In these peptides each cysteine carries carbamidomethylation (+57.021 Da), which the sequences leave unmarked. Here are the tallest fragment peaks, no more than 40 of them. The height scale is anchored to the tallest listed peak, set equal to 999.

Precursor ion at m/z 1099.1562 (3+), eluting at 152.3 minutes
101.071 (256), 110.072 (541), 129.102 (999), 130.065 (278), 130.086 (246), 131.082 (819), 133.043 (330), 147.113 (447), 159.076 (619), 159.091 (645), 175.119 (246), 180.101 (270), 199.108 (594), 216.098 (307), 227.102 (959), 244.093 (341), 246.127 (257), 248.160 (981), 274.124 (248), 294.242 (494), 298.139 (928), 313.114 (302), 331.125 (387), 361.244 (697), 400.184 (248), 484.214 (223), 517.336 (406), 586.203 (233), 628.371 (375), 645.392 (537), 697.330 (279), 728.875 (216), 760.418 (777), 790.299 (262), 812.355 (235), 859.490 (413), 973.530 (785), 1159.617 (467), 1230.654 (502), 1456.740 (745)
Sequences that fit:
1) SAGDGTDWEKEDQCLM(ox)PEAWNVDQGVITK - almost certain
Modified residues: oxidation on M16; Theoretical neutral mass: 3294.4445 Da; Taxon: Homo sapiens; Precursor neutral mass: 3294.447 Da
Annotation: 147.113: y1 | 248.160: y2 | 361.244: y3 | 517.336: y5 | 645.392: y6 | 760.418: y7 | 859.490: y8 | 973.530: y9 | 1159.617: y10 | 1230.654: y11 | 1456.740: y13 | 728.875: y13^2 | 159.076: b2 | 216.098: b3 | 331.125: b4 | 790.299: b8 | 129.102: y1-H2O | 130.086: y1-NH3 | 628.371: y6-NH3 | 313.114: b4-H2O | 131.082: a2 | 199.108: PE-CO internal | 227.102: PE internal | 244.093: DQ internal | 246.127: CL-CO internal | 274.124: CL internal | 298.139: PEA internal | 400.184: VDQG internal | 697.330: PEAWNV internal | 101.071: immonium Q | 133.043: immonium C(cam) | 159.091: immonium W

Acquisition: Biological source: Homo sapiens. Recorded for this sample: material: peripheral blood mononuclear cells; treatment: inflammatory stimulation; extract: nuclear proteins; method: Q Exactive LC-MS/MS. Protein cleavage by trypsin. Fragmentation method: HCD.